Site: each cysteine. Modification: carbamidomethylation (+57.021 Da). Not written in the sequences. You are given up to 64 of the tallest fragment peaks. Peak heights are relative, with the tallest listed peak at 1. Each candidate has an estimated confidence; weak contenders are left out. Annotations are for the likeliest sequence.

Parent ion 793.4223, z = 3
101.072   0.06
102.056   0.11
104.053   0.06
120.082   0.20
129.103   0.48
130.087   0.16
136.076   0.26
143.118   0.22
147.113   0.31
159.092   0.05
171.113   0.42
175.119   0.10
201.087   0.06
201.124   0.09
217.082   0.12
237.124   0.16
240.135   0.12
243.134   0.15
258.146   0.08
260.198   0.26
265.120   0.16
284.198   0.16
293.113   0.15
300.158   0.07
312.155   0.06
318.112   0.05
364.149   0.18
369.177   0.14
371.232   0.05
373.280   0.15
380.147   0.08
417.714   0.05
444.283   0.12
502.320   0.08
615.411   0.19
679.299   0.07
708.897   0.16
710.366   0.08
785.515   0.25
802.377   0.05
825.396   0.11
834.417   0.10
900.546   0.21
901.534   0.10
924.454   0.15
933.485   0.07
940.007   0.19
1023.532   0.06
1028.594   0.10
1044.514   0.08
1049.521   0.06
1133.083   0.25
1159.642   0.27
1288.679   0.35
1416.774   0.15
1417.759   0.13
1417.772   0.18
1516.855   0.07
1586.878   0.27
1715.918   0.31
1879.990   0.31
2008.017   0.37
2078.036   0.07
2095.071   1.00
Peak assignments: 101.072 [imm. Q], 102.056 [imm. E], 104.053 [imm. M], 129.103 [y1-H2O], 130.087 [y1-NH3], 136.076 [imm. Y], 143.118 [a2], 147.113 [y1], 171.113 [b2], 201.087 [internal EA], 201.124 [internal LS], 217.082 [internal SE], 240.135 [internal KE-H2O], 243.134 [internal LE], 258.146 [internal KE], 260.198 [y2], 265.120 [internal EY-CO], 284.198 [b3], 293.113 [internal EY], 300.158 [internal EAV], 364.149 [internal YEA], 371.232 [b4], 373.280 [y3], 380.147 [internal SEY], 502.320 [y4], 615.411 [y5], 708.897 [y12^2+], 785.515 [y7], 900.546 [y8], 940.007 [y16^2+], 1028.594 [y9], 1133.083 [y20^2+], 1159.642 [y10], 1288.679 [y11], 1416.774 [y12], 1417.772 [y12 isotope], 1586.878 [y14], 1715.918 [y15], 2008.017 [y17], 2078.036 [y18-NH3], 2095.071 [y18]
Candidate: LGLSEYEAVKEMQDGILELIK
P(correct): 0.99
PTMs: none; Theoretical neutral mass: 2377.2451 Da; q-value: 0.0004; Precursor neutral mass: 2377.245 Da; Order not fixed by the main ion series: A8-V9, G15-I16

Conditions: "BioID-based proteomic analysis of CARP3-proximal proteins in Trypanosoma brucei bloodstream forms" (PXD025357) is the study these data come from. Sample from Trypanosoma brucei. Experimental condition: material: cells; time: bloodstream form. The enzyme used for digestion was trypsin. Instrument used: Q Exactive. The software merged each recognised isotope cluster into one peak at charge 1.